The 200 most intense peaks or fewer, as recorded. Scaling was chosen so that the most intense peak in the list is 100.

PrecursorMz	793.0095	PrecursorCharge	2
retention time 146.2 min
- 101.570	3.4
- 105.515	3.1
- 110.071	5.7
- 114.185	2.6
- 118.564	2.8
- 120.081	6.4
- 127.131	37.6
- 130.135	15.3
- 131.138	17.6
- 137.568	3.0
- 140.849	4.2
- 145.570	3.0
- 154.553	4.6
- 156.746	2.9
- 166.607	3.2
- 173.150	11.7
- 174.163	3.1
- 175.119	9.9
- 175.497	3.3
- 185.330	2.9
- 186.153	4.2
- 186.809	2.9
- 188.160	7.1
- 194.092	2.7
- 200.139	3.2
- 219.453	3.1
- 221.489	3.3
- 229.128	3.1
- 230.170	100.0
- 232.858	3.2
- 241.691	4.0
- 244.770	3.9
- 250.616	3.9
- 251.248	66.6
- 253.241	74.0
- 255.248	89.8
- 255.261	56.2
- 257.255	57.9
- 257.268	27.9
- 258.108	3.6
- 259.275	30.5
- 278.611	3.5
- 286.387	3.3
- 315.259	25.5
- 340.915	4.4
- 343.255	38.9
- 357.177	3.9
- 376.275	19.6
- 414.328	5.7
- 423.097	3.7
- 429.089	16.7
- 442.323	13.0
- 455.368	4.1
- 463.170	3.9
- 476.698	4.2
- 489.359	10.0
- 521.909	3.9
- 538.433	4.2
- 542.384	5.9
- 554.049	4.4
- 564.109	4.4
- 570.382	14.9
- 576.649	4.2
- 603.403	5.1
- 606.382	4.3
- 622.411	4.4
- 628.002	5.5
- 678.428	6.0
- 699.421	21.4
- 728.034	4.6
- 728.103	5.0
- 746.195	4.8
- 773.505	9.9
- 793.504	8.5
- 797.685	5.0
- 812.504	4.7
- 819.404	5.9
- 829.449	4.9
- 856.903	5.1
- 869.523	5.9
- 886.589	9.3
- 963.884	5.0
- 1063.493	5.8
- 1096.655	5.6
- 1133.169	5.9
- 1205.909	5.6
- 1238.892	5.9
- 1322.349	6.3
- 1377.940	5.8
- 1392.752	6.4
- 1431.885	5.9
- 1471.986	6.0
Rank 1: [+229.1629]-LVQELGLNLK[+229.1629] (99%)
Modifications: a TMT 6/10/11-plex tag on the N-terminus and a TMT 6/10/11-plex tag on K10
Monoisotopic mass: 1584.0016 Da
Mass error: +1.8 ppm
Bond coverage: 9 of 9
Taxon: Cyprinodon variegatus
Neutral mass: 1584.004 Da
Fragment assignments:
127.131,reporter
130.135,reporter
131.138,reporter
230.170,cleaved tag
315.259,a1
343.255,b1
376.275,y1
414.328,a2
442.323,b2
489.359,y2
542.384,a3
570.382,b3
603.403,y3
699.421,b4
773.505,y5
812.504,b5
869.523,b6
886.589,y6
1096.655,b8

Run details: The sample was obtained from Cyprinodon variegatus. The peptides come from proteins digested with trypsin. Which instrument? LTQ Orbitrap Elite.